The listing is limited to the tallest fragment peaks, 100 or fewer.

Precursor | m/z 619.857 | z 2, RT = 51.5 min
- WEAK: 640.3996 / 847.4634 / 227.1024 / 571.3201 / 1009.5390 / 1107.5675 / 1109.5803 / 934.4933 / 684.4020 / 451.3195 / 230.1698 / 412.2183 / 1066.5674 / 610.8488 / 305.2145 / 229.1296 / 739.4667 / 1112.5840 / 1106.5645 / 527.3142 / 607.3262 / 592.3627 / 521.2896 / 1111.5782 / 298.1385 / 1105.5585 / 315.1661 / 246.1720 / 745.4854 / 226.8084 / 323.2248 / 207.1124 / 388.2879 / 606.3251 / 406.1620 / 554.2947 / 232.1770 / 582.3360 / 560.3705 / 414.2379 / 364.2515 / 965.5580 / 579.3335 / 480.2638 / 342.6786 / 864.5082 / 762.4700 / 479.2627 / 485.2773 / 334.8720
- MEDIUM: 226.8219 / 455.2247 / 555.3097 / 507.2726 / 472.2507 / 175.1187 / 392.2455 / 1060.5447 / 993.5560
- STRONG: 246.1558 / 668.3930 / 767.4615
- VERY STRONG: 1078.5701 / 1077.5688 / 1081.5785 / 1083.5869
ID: (+304.21)-SYIVPEAR [0.99]
Bond coverage: 7 of 7
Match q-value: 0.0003
Protein: Aldehyde dehydrogenase (aldH, Q6MKW1)
Residues: 96-103
Observed mass: 1237.699 Da
Annotated peaks: 175.1187 -> y1, 246.1558 -> y2, 472.2507 -> y4, 571.3201 -> y5, 684.4020 -> y6, 847.4634 -> y7, 392.2455 -> b1, 555.3097 -> b2, 668.3930 -> b3, 767.4615 -> b4, 864.5082 -> b5, 993.5560 -> b6, 229.1296 -> y2-NH3, 455.2247 -> y4-NH3, 554.2947 -> y5-NH3, 364.2515 -> a1, 527.3142 -> a2, 640.3996 -> a3, 739.4667 -> a4, 965.5580 -> a6, 610.8488 -> prec-H2O++, 298.1385 -> internal PEA, 305.2145 -> whole tag

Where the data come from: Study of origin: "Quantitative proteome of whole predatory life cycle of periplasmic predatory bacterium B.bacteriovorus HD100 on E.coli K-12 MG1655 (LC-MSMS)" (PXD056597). Sample organism: Bdellovibrio bacteriovorus HD100. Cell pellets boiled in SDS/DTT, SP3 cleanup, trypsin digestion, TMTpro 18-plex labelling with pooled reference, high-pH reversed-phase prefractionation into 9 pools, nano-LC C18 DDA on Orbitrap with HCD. Experimental condition: strain: HD100 and K-12 MG1655; material: cell pellet; genotype: wild type; medium: Ca/HEPES buffer. Enzyme used for proteolysis: trypsin. The mass spectrometer used for acquisition was Orbitrap Fusion Lumos.